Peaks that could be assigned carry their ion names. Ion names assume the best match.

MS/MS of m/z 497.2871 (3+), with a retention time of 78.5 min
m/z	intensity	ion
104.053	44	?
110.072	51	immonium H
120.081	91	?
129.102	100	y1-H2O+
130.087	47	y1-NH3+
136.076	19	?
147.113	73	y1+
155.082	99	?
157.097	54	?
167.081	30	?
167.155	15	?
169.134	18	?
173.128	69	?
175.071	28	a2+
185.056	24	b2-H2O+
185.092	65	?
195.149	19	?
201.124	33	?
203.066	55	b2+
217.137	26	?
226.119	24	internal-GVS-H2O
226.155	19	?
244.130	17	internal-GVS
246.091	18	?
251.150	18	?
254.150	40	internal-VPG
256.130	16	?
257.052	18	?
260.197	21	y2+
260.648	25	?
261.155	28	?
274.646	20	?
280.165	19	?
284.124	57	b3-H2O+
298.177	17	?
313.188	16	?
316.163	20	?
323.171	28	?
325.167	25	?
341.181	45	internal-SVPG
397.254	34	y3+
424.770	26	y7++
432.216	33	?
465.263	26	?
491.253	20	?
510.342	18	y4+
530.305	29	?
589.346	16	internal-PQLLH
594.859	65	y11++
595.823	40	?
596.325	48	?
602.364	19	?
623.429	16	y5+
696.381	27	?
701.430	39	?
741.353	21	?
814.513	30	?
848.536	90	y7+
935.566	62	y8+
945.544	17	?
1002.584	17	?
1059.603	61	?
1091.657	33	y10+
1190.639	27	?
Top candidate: DSVPGVSPQLLHIK
Confidence: 0.99
Elemental formula: C67H112N18O20 | Calculated monoisotopic mass: 1488.8300 Da | Mass error: +6.3 ppm | Explained intensity: 42% | Backbone bonds with an ion: 10 of 13 | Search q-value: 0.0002 | Protein: Inactive phospholipase C-like protein 2 (Plcl2, Q8K394) | Position in protein: 747-760 | Taxon: Mus musculus | Stretches of unproven order: D1-S2, G5-V6, P8-Q9

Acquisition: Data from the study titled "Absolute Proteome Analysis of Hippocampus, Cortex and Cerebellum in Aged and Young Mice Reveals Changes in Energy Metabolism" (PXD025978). The sample originates from Mus musculus. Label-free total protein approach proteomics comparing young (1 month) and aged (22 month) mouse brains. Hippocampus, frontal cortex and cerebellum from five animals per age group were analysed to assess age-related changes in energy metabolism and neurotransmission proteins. Brain regions lysed in SDS; MED FASP digestion with LysC then trypsin without cysteine alkylation; LC-MS/MS on Q Exactive HF; MaxQuant analysis with total protein approach quantification. Recorded for this sample: strain: C57BL/10J; extract: SDS lysate, MED FASP LysC and trypsin digest. Peptides were generated by digestion with trypsin. Spectra were recorded on Q Exactive HF using HCD fragmentation.